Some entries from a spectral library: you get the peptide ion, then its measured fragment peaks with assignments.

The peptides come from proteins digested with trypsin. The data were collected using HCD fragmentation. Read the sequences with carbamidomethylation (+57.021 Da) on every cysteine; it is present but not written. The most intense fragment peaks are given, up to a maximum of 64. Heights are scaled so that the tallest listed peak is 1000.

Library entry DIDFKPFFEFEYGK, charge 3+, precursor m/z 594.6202
155.118, 25;
156.102, 82;
157.134, 100;
171.115, 24;
173.129, 91;
183.113, 55;
185.129, 34;
186.124, 35 <y2-H2O+>;
199.182, 25;
201.124, 1000 <a2+>;
204.136, 75 <y2+>;
207.114, 25;
215.359, 20;
217.135, 40;
229.120, 92 <b2+>;
231.113, 27;
235.108, 93;
244.092, 23;
245.127, 34;
249.127, 18 <int(FE-CO)>;
276.170, 47 <int(FK)>;
277.119, 36 <int(FE)>;
344.145, 43 <b3+>;
367.199, 98 <y3+>;
373.192, 21;
392.194, 29;
423.198, 18;
424.194, 20;
478.227, 22 <y4-H2O+>;
496.247, 36 <y4+>;
509.245, 26;
521.248, 47;
573.267, 19 <y9-H2O++>;
582.277, 29 <y9++>;
586.324, 35;
616.372, 37;
617.367, 20;
643.309, 81 <y5+>;
644.303, 34;
668.303, 30;
772.349, 37 <y6+>;
777.884, 47;
778.376, 31;
797.360, 37 <int(PFFEFE)>;
810.896, 21;
878.468, 26;
919.426, 74 <y7+>;
1066.505, 46 <y8+>;
1163.540, 349 <y9+>
Confidence in the match: 99%

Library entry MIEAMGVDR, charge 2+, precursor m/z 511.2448
110.071, 204;
120.081, 379;
129.066, 30;
129.103, 295;
130.066, 48;
130.087, 89;
136.076, 288;
143.118, 44;
147.113, 150;
156.077, 52;
159.092, 34;
169.133, 37;
172.116, 297;
173.131, 58;
175.119, 246 <y1+>;
183.114, 30;
187.145, 490;
197.129, 33;
200.140, 30;
201.088, 38;
201.124, 42;
215.140, 237;
216.098, 33;
217.137, 1000 <a2+>;
233.166, 75;
243.135, 138;
245.133, 156 <b2+>;
251.104, 35;
258.146, 63;
273.120, 37 <y2-NH3+>;
276.157, 32;
294.183, 70;
304.161, 36;
310.160, 30;
361.118, 32;
374.178, 67 <b3+>;
417.245, 57;
432.211, 31;
445.737, 54;
446.237, 181 <y4+>;
488.284, 135;
526.193, 48;
538.253, 49;
577.278, 180 <y5+>;
599.318, 38;
617.326, 83;
622.293, 69;
648.314, 334 <y6+>;
666.351, 92;
673.260, 40;
677.352, 40;
688.358, 32;
745.392, 64;
759.342, 109 <y7-H2O+>;
760.303, 37;
777.358, 772 <y7+>;
779.433, 155;
806.436, 33;
808.389, 195;
821.418, 60;
842.386, 46;
890.443, 139 <y8+>;
908.462, 150;
913.424, 34
Confidence in the match: 99%

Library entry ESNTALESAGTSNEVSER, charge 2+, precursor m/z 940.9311
175.119, 124 <y1+>;
178.083, 51;
199.072, 49 <b2-H2O+>;
216.098, 139 <int(NT)>;
243.135, 64 <int(LE)>;
295.106, 66;
303.131, 65 <a3+>;
313.114, 109 <b3-H2O+>;
331.126, 82 <b3+>;
339.135, 56;
356.155, 60;
357.146, 52;
391.194, 237 <y3+>;
396.094, 52;
396.153, 213;
414.162, 241 <b4-H2O+>;
432.172, 107 <b4+>;
440.182, 80;
458.188, 84;
467.191, 190;
468.178, 61;
475.215, 56 <a5+>;
485.201, 298 <b5-H2O+>;
486.198, 77;
490.262, 81 <y4+>;
503.212, 145 <b5+>;
598.289, 116 <b6-H2O+>;
599.275, 94;
613.715, 48;
616.293, 73 <b6+>;
733.346, 85 <y6+>;
820.384, 216 <y7+>;
882.414, 48;
921.427, 139 <y8+>;
978.451, 802 <y9+>;
980.445, 75;
1049.485, 392 <y10+>;
1051.471, 61;
1118.501, 77 <y11-H2O+>;
1136.520, 933 <y11+>;
1177.502, 57;
1247.551, 161 <y12-H2O+>;
1265.563, 1000 <y12+>;
1266.551, 485;
1378.646, 646 <y13+>;
1449.697, 228 <y14+>;
1450.681, 206;
1780.144, 55
Confidence in the match: 99%

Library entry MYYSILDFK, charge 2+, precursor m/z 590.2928
129.102, 261 <y1-H2O+>;
130.086, 92 <y1-NH3+>;
136.076, 536 <Imm-Y>;
143.118, 171;
147.113, 235 <y1+>;
157.061, 98;
159.092, 143;
171.113, 109;
173.129, 538;
174.088, 250;
183.113, 73;
183.149, 58;
184.071, 74;
187.144, 111;
199.180, 74;
200.141, 65;
201.123, 229;
202.082, 232;
213.087, 78;
215.139, 54;
222.095, 367;
227.175, 58;
228.135, 107;
229.119, 66;
233.165, 80;
246.125, 56;
251.102, 81;
258.146, 75;
261.160, 83;
262.140, 74;
263.139, 59;
267.117, 1000 <a2+>;
294.181, 308 <y2+>;
295.113, 196 <b2+>;
297.155, 116;
314.137, 87;
315.166, 213;
333.193, 104;
341.218, 69;
346.177, 85;
348.189, 77;
407.160, 70;
409.209, 134 <y3+>;
489.273, 93 <int(ILDF)>;
490.271, 160;
495.259, 90;
522.292, 105 <y4+>;
525.303, 66;
602.361, 112;
603.356, 122;
608.342, 61;
635.374, 163 <y5+>;
715.439, 95;
717.442, 113;
722.412, 208 <y6+>;
736.404, 77;
862.505, 75;
863.504, 145;
864.511, 243;
885.472, 426 <y7+>;
896.435, 140;
977.603, 113;
1009.511, 83;
1048.536, 161 <y8+>
Confidence in the match: 99%